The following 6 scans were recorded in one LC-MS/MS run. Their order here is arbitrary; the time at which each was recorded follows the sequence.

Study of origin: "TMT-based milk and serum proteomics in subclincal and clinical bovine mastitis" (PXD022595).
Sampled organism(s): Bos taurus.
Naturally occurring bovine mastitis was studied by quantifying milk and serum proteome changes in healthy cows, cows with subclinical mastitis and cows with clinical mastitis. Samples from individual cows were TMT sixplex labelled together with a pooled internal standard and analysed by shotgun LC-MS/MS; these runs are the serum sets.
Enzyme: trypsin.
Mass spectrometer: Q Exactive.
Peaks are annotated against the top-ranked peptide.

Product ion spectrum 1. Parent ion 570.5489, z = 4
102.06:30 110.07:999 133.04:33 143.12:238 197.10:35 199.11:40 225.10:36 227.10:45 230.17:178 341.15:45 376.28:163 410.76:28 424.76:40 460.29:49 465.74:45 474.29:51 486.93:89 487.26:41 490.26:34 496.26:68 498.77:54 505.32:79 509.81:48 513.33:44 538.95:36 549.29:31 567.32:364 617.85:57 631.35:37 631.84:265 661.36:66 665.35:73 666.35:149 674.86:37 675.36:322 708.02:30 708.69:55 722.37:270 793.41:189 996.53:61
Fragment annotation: 110.07 -> Imm-H, 567.32 -> b6++, 675.36 -> b8++, 722.37 -> y4, 631.84 -> b7++, 793.41 -> y5, 230.17 -> whole tag, 376.28 -> y1, 666.35 -> b8-H2O++, 505.32 -> y2, 665.35 -> y3, 496.26 -> b9+++, 474.29 -> b4++, 509.81 -> b5++, 465.74 -> y6++, 424.76 -> b3++, 538.95 -> b11+++, 225.10 -> int SH, 197.10 -> int SH-CO, 133.04 -> Imm-C(cam), 102.06 -> Imm-E
Best hit: [+229.1629]-K[+229.1629]TC[+57.0215]VADESHAGC[+57.0215]EK[+229.1629] (0.99)
tR = 52.9 min

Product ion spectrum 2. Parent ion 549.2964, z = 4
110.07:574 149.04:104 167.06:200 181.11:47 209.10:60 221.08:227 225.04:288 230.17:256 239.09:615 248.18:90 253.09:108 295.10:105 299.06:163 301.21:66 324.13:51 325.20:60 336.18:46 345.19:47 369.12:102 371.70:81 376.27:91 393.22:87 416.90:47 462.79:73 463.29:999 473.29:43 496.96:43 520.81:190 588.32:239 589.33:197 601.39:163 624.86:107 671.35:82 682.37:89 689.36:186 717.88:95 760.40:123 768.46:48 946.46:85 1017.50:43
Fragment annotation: 463.29 -> y7++, 110.07 -> Imm-H, 230.17 -> whole tag, 588.32 -> b4, 589.33 -> y9++, 520.81 -> y8++, 689.36 -> b5, 601.39 -> y4, 760.40 -> b6, 253.09 -> int HD, 624.86 -> y10++, 717.88 -> y12++, 376.27 -> y1, 682.37 -> y11++, 393.22 -> y9+++, 946.46 -> b8, 671.35 -> b5-H2O, 301.21 -> b1, 209.10 -> int AH, 325.20 -> int PAR, 324.13 -> int DAH, 416.90 -> y10+++, 181.11 -> int AH-CO, 473.29 -> b3, 1017.50 -> b9
Best hit: [+229.1629]-AATDTAADAHDPARPGAK[+229.1629] (0.99)
tR = 49.9 min

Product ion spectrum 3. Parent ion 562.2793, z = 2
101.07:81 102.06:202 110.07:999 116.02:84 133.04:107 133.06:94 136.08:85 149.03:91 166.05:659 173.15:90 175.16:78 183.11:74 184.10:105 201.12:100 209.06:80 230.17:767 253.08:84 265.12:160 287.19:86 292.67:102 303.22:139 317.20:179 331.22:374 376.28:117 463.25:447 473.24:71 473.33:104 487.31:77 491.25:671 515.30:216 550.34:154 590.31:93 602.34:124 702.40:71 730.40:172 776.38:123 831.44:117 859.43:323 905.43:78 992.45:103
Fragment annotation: 230.17 -> whole tag, 166.05 -> y1, 859.43 -> b6, 515.30 -> b3, 102.06 -> Imm-E, 317.20 -> b1, 730.40 -> b5, 265.12 -> y2, 602.34 -> b4, 831.44 -> a6, 201.12 -> y2-CH4SO, 101.07 -> Imm-Q, 487.31 -> a3, 702.40 -> a5
Best hit: [+229.1629]-SPTSQEVM[+15.9949] (0.99)
tR = 51.1 min

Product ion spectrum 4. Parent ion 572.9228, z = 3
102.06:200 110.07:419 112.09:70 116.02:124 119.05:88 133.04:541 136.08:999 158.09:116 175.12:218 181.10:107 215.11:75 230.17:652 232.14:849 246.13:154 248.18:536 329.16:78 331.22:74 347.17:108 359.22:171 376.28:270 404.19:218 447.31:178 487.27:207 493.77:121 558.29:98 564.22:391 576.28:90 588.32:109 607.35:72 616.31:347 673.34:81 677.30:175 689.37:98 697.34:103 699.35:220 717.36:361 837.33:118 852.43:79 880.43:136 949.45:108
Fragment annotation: 136.08 -> Imm-Y, 232.14 -> y2, 230.17 -> whole tag, 133.04 -> Imm-C(cam), 564.22 -> y5, 717.36 -> b4, 616.31 -> b3, 699.35 -> b4-H2O, 175.12 -> y1, 404.19 -> y4, 487.27 -> b2, 102.06 -> Imm-E, 677.30 -> y6, 359.22 -> b1, 880.43 -> b5, 837.33 -> y7, 158.09 -> y1-NH3, 588.32 -> a3, 347.17 -> y3, 689.37 -> a4, 852.43 -> a5, 329.16 -> y3-H2O, 215.11 -> y2-NH3, 331.22 -> a1, 112.09 -> Imm-R-NH3
Best hit: [+229.1629]-EQETYC[+57.0215]IC[+57.0215]GN[+0.9840]GR (0.99)
tR = 60.8 min

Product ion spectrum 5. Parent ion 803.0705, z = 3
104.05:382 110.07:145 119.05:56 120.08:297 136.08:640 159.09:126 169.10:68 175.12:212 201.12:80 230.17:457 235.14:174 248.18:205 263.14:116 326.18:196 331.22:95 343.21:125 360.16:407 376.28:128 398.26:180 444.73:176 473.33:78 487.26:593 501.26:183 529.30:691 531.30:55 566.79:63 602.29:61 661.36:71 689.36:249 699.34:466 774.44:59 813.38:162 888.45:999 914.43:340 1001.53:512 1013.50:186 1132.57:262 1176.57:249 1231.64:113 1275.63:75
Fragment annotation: 888.45 -> b6, 529.30 -> b3, 136.08 -> Imm-Y, 487.26 -> y5, 1001.53 -> b7, 699.34 -> y7, 230.17 -> whole tag, 360.16 -> int PFD, 104.05 -> Imm-M, 914.43 -> y9, 120.08 -> Imm-F, 1132.57 -> b8, 1176.57 -> y11, 175.12 -> y1, 326.18 -> y3-NH3, 1013.50 -> y10, 398.26 -> b2, 235.14 -> int VY-CO, 813.38 -> y8, 343.21 -> y3, 263.14 -> int VY, 1231.64 -> b9, 201.12 -> int VT, 1275.63 -> y12, 169.10 -> int PA, 602.29 -> y6
Best hit: [+229.1629]-PAMPFDLMVYVTNPDGSPAR (0.99)
tR = 111.2 min

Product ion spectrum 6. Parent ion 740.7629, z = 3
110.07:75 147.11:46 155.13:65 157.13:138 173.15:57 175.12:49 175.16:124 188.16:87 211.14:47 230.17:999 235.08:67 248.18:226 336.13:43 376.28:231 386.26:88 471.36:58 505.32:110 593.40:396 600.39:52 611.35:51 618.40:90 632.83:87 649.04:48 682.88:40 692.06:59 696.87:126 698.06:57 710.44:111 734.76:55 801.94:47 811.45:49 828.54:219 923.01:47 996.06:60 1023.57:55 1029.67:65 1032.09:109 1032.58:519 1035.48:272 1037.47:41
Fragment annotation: 230.17 -> whole tag, 593.40 -> y6++, 1035.48 -> b6, 376.28 -> y1, 828.54 -> y5, 696.87 -> b7++, 505.32 -> y2, 618.40 -> y3, 471.36 -> b2, 734.76 -> precursor-H2O+++, 600.39 -> b3, 923.01 -> b11++, 801.94 -> b9++
Best hit: LK[+229.1629]EC[+57.0215]C[+57.0215]DK[+229.1629]PLLEK[+229.1629] (0.99)
tR = 65.8 min